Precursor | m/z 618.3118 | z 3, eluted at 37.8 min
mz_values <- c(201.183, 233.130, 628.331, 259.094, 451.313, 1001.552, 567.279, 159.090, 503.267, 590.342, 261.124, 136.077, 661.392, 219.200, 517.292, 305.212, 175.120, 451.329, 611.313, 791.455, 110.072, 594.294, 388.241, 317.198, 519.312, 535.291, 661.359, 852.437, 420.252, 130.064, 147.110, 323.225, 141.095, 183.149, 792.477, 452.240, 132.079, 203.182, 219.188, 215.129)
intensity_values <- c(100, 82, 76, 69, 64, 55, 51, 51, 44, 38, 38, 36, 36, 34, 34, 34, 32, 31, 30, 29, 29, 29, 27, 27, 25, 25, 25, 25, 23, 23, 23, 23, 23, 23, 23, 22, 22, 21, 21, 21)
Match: [iTRAQ8plex]-M[Oxidation]DWVPYIPLENR
Confidence: 90%
Modifications: an iTRAQ 8-plex tag on the N-terminus and oxidation on M1
Mass error: -19.4 ppm
Share of listed intensity explained: 29%
Backbone bonds with an ion: 5 of 11
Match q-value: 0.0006
Order not shown by the fragments: W3-V4, P5-I7, P8-N11
Fragment matches: 175.120 y1, 628.331 y5, 1001.552 y8, 452.240 b1, 567.279 b2, 852.437 b4, 611.313 y5-NH3, 136.077 imm. Y, 159.090 imm. W, 305.212 intact tag

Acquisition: In terms of species, the sample is from Arachis hypogaea. Sample details: run type: fraction series; material: shell; extract: high-pH reversed-phase peptide fraction; itraq channels: mixed treatment conditions. The digestion used trypsin. Acquisition instrument: TripleTOF 5600.